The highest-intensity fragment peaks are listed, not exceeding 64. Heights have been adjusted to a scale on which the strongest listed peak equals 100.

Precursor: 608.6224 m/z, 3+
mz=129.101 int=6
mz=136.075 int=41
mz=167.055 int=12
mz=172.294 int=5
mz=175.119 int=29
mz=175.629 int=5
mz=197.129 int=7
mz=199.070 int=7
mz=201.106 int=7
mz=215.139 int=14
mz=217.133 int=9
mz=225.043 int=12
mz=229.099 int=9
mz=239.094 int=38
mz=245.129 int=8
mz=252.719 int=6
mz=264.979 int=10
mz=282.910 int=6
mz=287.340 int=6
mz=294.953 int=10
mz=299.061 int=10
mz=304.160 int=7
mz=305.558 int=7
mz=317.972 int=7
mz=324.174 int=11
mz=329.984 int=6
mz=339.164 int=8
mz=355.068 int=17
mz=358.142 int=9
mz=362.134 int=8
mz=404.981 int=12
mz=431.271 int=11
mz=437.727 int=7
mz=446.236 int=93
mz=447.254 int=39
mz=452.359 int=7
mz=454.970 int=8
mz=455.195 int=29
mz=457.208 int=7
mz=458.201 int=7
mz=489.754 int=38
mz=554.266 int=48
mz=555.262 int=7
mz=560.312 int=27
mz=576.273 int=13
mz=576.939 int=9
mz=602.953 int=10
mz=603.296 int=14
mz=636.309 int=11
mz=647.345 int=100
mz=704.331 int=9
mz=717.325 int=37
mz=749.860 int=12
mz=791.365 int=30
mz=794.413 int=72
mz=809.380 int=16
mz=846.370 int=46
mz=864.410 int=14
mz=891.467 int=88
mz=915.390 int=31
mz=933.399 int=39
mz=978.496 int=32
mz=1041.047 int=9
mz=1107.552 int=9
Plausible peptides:
#1 PPMEVYESPFSEQKR, probability 0.99
Modifications: none; Molecular formula: C81H122N20O26S; Explained intensity: 68%; Bonds covered: 12 of 14; From protein: Glycine dehydrogenase (decarboxylating), mitochondrial (GLDC, P23378); Species: Homo sapiens; Order taken from the database: P2-M3, Q13-K14
Labelled peaks:
mz=129.101 int=6 [unassigned]
mz=136.075 int=41 [immonium Y]
mz=167.055 int=12 [unassigned]
mz=172.294 int=5 [unassigned]
mz=175.119 int=29 [y1]
mz=175.629 int=5 [unassigned]
mz=197.129 int=7 [unassigned]
mz=199.070 int=7 [unassigned]
mz=201.106 int=7 [int(PM-28)]
mz=215.139 int=14 [unassigned]
mz=217.133 int=9 [int(PF-28)]
mz=225.043 int=12 [unassigned]
mz=229.099 int=9 [int(PM)]
mz=239.094 int=38 [unassigned]
mz=245.129 int=8 [int(PF)]
mz=252.719 int=6 [unassigned]
mz=264.979 int=10 [unassigned]
mz=282.910 int=6 [unassigned]
mz=287.340 int=6 [unassigned]
mz=294.953 int=10 [unassigned]
mz=299.061 int=10 [unassigned]
mz=304.160 int=7 [unassigned]
mz=305.558 int=7 [unassigned]
mz=317.972 int=7 [unassigned]
mz=324.174 int=11 [y5^2]
mz=329.984 int=6 [unassigned]
mz=339.164 int=8 [unassigned]
mz=355.068 int=17 [unassigned]
mz=358.142 int=9 [int(PME)]
mz=362.134 int=8 [unassigned]
mz=404.981 int=12 [unassigned]
mz=431.271 int=11 [y3]
mz=437.727 int=7 [y7-17^2]
mz=446.236 int=93 [y7^2]
mz=447.254 int=39 [unassigned]
mz=452.359 int=7 [unassigned]
mz=454.970 int=8 [unassigned]
mz=455.195 int=29 [b4]
mz=457.208 int=7 [int(PMEV)]
mz=458.201 int=7 [unassigned]
mz=489.754 int=38 [y8^2]
mz=554.266 int=48 [b5]
mz=555.262 int=7 [unassigned]
mz=560.312 int=27 [y4]
mz=576.273 int=13 [y14^3]
mz=576.939 int=9 [unassigned]
mz=602.953 int=10 [precursor-17^3]
mz=603.296 int=14 [unassigned]
mz=636.309 int=11 [unassigned]
mz=647.345 int=100 [y5]
mz=704.331 int=9 [unassigned]
mz=717.325 int=37 [b6]
mz=749.860 int=12 [y12^2]
mz=791.365 int=30 [unassigned]
mz=794.413 int=72 [y6]
mz=809.380 int=16 [unassigned]
mz=846.370 int=46 [b7]
mz=864.410 int=14 [unassigned]
mz=891.467 int=88 [y7]
mz=915.390 int=31 [b8-18]
mz=933.399 int=39 [b8]
mz=978.496 int=32 [y8]
mz=1041.047 int=9 [unassigned]
mz=1107.552 int=9 [unassigned]

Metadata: The specimen is from Homo sapiens. Spectra were acquired by HCD fragmentation.